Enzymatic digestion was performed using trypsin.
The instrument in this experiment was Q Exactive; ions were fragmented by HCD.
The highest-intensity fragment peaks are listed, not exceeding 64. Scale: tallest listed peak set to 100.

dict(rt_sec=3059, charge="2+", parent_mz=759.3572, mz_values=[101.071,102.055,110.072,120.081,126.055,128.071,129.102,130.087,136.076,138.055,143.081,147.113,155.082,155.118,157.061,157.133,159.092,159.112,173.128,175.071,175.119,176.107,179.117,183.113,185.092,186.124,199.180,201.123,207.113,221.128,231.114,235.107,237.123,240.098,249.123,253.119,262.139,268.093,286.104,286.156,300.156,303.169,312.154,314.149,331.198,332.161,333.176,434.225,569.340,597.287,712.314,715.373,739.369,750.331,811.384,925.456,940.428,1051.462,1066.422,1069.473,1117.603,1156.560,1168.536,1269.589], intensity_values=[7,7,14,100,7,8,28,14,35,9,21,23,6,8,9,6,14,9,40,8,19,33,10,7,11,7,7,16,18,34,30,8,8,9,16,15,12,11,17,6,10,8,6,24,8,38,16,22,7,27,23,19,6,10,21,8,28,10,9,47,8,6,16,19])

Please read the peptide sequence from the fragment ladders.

Precursor: m/z 759.3572; charge: 2+; neutral mass: 1516.700 Da.

Beginning at water plus a proton (19.018), read the y ions from the C-terminus:
y1 147.113: +128.095 = K
y2 262.139: +115.026 = D
y3 333.176: +71.037 = A
y4 434.225: +101.049 = T
y5 597.287: +163.062 = Y
y6 712.314: +115.027 = D
y7 811.384: +99.070 = V
y8 940.428: +129.044 = E
y9 1069.473: +129.045 = E
y10 1168.536: +99.063 = V
y11 1269.589: +101.053 = T
MH+ minus the last y ion: 248.12 = a gap, perhaps F + T

These singly charged ions give only part of the sequence: [248.12 Da]TVEEVDYTADK.

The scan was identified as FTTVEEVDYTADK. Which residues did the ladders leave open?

248.12 = FT (calculated 248.116)
Total: 1516.693 Da calculated, 1516.700 Da from the precursor.

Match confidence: high, 99%
Peak assignments: y1 = 147.113, y2 = 262.139, y3 = 333.176, y4 = 434.225, y5 = 597.287, y6 = 712.314, y7 = 811.384, y8 = 940.428, y9 = 1069.473, y10 = 1168.536, y11 = 1269.589, b2 = 249.123, y1-H2O = 129.102, y1-NH3 = 130.087, y9-H2O = 1051.462, b2-H2O = 231.114, b3-H2O = 332.161, a2 = 221.128, int. TV-CO = 173.128, int. TV-H2O = 183.113, int. TV = 201.123, immonium E = 102.055, immonium F = 120.081, immonium Y = 136.076